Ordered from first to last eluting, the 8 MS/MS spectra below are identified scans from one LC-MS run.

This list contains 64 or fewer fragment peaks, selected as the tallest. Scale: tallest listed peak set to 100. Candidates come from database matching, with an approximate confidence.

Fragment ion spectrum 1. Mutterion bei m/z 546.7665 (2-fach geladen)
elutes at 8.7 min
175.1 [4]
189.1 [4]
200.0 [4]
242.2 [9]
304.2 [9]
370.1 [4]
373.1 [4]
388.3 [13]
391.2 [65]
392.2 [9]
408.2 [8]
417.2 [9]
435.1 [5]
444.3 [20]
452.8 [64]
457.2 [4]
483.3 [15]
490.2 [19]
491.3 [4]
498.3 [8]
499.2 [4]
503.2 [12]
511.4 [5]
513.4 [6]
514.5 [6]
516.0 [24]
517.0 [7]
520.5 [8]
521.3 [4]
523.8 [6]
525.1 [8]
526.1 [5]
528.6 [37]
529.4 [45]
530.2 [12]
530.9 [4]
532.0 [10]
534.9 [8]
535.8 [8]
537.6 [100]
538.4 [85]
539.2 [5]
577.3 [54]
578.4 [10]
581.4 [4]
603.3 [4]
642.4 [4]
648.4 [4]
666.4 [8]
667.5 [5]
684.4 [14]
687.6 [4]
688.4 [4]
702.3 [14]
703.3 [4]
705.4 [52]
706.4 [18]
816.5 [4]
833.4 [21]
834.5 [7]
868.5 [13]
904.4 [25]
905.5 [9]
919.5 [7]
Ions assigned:
175.1	y1 +R
304.2	y2 +E
391.2	y3 +S
490.2	y4 +V
577.3	y5 +S
705.4	y6 +Q
833.4	y7 +Q
417.2	y7²⁺
904.4	y8 +A
452.8	y8²⁺
503.2	y9²⁺ +T
189.1	b2 +ST
388.3	b4 +AQ
603.3	b6 +QS
702.3	b7 +V
688.4	y6-NH3
242.2	b3-H2O
370.1	b4-H2O
498.3	b5-H2O
684.4	b7-H2O
537.6	parent-H2O²⁺
392.2	y3 isotope
491.3	y4 isotope
578.4	y5 isotope
703.3	b7 isotope
706.4	y6 isotope
834.5	y7 isotope
905.5	y8 isotope
Possible identities:
1) STAQQSVSER (confidence 99%)
Precursor mass error: -2.1 ppm
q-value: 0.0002

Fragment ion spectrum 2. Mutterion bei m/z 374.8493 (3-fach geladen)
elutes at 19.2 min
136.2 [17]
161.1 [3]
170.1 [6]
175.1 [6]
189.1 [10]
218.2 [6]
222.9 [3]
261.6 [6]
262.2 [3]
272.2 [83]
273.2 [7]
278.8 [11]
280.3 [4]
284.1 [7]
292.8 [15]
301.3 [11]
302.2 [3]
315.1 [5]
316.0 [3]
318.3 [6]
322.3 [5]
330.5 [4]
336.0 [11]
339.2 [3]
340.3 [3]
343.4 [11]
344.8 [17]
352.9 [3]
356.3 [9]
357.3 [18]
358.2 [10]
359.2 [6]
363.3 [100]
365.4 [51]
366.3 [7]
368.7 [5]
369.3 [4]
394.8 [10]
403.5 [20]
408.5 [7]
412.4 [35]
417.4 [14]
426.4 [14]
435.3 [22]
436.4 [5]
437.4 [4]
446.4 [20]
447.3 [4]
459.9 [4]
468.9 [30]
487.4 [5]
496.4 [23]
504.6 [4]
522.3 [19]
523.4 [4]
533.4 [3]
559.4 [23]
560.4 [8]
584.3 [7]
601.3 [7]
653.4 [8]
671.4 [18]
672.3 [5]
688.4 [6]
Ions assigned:
175.1	y1 +R
272.2	y2 +P
435.3	y3 +Y
522.3	y4 +S
468.9	y7²⁺ +REE
343.4	b2 +WR
601.3	b4 +EE
301.3	b4²⁺
688.4	b5 +S
344.8	b5²⁺
426.4	b6²⁺ +Y
417.4	b6-H2O²⁺ or y3-H2O
136.2	immonium Y
436.4	y3 isotope
523.4	y4 isotope
Possible identities:
1) WREESYPR (confidence 99%)
Precursor mass error: +0.6 ppm
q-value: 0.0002

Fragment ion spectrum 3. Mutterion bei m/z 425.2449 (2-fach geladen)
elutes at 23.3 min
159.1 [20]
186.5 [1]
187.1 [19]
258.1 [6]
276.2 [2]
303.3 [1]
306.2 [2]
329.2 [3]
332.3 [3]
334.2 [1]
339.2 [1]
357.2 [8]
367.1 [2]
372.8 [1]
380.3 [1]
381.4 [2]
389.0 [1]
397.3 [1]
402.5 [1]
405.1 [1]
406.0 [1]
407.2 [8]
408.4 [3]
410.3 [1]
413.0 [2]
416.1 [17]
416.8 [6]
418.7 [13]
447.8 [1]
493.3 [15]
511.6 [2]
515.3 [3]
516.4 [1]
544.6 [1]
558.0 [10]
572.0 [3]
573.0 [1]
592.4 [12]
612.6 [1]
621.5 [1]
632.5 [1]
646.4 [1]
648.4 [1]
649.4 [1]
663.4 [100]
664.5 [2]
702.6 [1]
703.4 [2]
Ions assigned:
493.3	y4
592.4	y5 +V
663.4	y6 +A
332.3	y6²⁺
187.1	b2 +SV
357.2	b4 +AV
703.4	b7 +AFQ
159.1	a2
329.2	a4
416.1	parent-H2O²⁺
664.5	y6 isotope
Possible identities:
1) SVAVAFQK (confidence 99%)
Precursor mass error: -0.4 ppm
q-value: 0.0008

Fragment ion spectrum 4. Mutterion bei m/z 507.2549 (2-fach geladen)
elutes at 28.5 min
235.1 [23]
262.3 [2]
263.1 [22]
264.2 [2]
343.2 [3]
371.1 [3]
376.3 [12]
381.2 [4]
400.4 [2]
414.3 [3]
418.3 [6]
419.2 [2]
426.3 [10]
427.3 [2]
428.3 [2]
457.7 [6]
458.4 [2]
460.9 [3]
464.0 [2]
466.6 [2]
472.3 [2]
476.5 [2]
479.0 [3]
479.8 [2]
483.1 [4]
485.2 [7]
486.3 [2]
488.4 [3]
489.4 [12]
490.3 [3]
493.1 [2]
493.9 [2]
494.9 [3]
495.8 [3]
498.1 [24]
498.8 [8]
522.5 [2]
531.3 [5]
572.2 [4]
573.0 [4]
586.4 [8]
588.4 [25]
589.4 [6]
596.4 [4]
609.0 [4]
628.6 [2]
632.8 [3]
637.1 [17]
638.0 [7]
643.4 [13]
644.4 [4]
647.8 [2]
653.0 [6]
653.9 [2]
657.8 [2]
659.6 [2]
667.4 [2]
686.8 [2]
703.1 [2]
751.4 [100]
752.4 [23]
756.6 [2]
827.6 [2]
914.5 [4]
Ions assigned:
418.3	y3 +NER
531.3	y4 +L
588.4	y5 +G
751.4	y6 +Y
376.3	y6²⁺
914.5	y7 +Y
263.1	b2 +VY
426.3	b3 +Y
596.4	b5 +GL
235.1	a2
419.2	y3 isotope
427.3	b3 isotope
589.4	y5 isotope
752.4	y6 isotope
Possible identities:
1) VYYGLNER (confidence 99%)
Precursor mass error: -2.5 ppm
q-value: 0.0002

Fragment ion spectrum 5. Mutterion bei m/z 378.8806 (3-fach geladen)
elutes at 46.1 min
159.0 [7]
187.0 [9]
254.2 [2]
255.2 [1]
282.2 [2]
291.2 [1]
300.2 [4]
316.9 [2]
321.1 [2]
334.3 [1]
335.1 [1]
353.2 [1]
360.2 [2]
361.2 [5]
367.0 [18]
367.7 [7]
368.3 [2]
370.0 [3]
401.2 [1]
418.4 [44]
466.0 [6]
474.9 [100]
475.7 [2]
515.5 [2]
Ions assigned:
367.7	y6²⁺
418.4	y7²⁺ +T
474.9	y8²⁺ +L
187.0	b2 +DA
300.2	b3 +L
466.0	y8-H2O²⁺
159.0	a2
Possible identities:
1) DALTGLFNKR (confidence 90%)
Precursor mass error: +0.6 ppm
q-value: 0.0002

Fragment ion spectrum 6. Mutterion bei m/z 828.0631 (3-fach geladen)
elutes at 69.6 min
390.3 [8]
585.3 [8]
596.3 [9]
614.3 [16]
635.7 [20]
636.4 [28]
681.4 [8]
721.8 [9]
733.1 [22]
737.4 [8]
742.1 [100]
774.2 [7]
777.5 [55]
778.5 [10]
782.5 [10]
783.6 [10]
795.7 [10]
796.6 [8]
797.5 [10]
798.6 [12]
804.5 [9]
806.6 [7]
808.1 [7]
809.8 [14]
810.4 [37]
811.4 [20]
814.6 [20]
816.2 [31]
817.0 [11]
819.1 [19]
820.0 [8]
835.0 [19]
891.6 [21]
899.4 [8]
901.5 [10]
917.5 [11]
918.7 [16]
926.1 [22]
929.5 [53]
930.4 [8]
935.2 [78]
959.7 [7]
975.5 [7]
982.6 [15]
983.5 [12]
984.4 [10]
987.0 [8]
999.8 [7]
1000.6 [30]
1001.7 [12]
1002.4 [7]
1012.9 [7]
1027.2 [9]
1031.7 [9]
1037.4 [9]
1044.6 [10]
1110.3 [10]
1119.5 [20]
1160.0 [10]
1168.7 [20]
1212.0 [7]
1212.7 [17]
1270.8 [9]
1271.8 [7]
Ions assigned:
681.4	y6
782.5	y7 +T
1044.6	y9 +DF
1270.8	y11 +PE
635.7	y11²⁺
742.1	y13²⁺ +PD
835.0	y15²⁺ +DA
891.6	y16²⁺ +L
935.2	y17²⁺ +S
614.3	b5
814.6	b7 +SL
1000.6	b9 +DA
1212.7	b11 +PD
987.0	b18²⁺
1037.4	b19²⁺ +T
1119.5	b20²⁺ +Y
1168.7	b21²⁺ +V
975.5	y18-H2O²⁺
596.3	b5-H2O
797.5	b7-NH3
982.6	b9-H2O
777.5	y14²⁺ or b14²⁺
901.5	b16²⁺ or a8
929.5	y8 or b8
983.5	b9-H2O isotope
1001.7	b9 isotope
1271.8	y11 isotope
Possible identities:
1) WLNTVSLDAPDPEDFTNGTYVK (confidence 90%)
Precursor mass error: -1.0 ppm
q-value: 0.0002

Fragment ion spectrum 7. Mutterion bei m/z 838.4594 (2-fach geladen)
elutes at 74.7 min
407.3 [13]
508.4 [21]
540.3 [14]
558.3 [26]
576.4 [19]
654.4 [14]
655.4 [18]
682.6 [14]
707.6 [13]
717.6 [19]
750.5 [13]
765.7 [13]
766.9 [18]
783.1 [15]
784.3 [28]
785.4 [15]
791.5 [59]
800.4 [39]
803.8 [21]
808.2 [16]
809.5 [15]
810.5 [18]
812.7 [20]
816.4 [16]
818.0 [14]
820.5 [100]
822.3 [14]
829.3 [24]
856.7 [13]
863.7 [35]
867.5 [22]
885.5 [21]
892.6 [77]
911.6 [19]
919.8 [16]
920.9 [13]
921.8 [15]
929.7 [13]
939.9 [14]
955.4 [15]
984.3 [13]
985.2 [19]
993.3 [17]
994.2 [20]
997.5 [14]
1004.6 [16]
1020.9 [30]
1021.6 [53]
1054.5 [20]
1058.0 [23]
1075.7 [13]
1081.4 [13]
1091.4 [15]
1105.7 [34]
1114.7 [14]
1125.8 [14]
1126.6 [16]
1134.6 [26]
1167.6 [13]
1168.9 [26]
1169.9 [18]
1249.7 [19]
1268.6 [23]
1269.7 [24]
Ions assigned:
407.3	y3 +FLK
508.4	y4 +T
791.5	y7 +PVS
892.6	y8 +T
1021.6	y9 +E
1134.6	y10 +L
1249.7	y11 +D
717.6	y13²⁺ +LA
655.4	b6
885.5	b8 +ET
1269.7	b12
1004.6	y9-NH3
867.5	b8-H2O
Possible identities:
1) EILADLETPVSTFLK (confidence 99%)
Precursor mass error: -2.2 ppm
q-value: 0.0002

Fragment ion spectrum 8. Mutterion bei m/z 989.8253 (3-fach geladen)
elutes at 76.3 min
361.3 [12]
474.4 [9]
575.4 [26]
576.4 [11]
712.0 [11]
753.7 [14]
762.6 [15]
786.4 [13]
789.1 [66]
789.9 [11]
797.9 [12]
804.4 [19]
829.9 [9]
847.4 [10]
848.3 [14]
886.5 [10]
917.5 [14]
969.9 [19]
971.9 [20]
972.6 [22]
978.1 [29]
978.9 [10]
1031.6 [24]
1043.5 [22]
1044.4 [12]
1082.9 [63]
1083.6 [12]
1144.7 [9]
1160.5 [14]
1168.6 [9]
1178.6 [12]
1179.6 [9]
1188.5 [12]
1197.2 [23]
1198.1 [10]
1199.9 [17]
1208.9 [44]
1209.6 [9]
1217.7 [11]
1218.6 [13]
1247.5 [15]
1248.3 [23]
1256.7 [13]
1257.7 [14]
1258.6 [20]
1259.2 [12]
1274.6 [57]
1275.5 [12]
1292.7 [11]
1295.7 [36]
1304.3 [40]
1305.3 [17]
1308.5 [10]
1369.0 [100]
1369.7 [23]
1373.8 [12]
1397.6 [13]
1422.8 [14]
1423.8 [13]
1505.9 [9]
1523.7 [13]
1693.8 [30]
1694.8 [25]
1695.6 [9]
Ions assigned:
361.3	y3 +EGR
474.4	y4 +I
575.4	y5 +T
804.4	y7 +TQ
917.5	y8 +I
1031.6	y9 +N
1160.5	y10 +E
1274.6	y12 +GG
1373.8	y13 +V
1178.6	b11
1422.8	b13 +LM
1523.7	b14 +T
762.6	b14²⁺
797.9	b15²⁺ +A
1693.8	b16 +V
847.4	b16²⁺
1082.9	b21²⁺
1197.2	b23²⁺ +TQ
1247.5	b24²⁺ +T
1304.3	b25²⁺ +I
1369.0	b26²⁺ +E
1397.6	b27²⁺ +G
786.4	y7-H2O
886.5	y17-H2O²⁺
1208.9	y23-H2O²⁺
789.1	b15-H2O²⁺
1217.7	y11 or y23²⁺
576.4	y5 isotope
1179.6	b11 isotope
1275.5	y12 isotope
1423.8	b13 isotope
1694.8	b16 isotope
Possible identities:
1) YGLTVEDVETALMTAVGGENITQTIEGR (confidence 90%)
Precursor mass error: -0.1 ppm
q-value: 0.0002

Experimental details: Sample details: run type: fraction series; organism: Methanosaeta and Candidatus Velamenicoccus archaeovorus (enrichment culture); material: cells; medium: methanogenic medium with limonene as carbon source; extract: 10 000 S pellet (10kS cells); fraction: gel slice 02. Peptides were produced with trypsin as the protease. Instrument: LTQ Orbitrap Velos (fragmentation by CID). Low-resolution MS/MS; allow 0.5 m/z on fragment masses.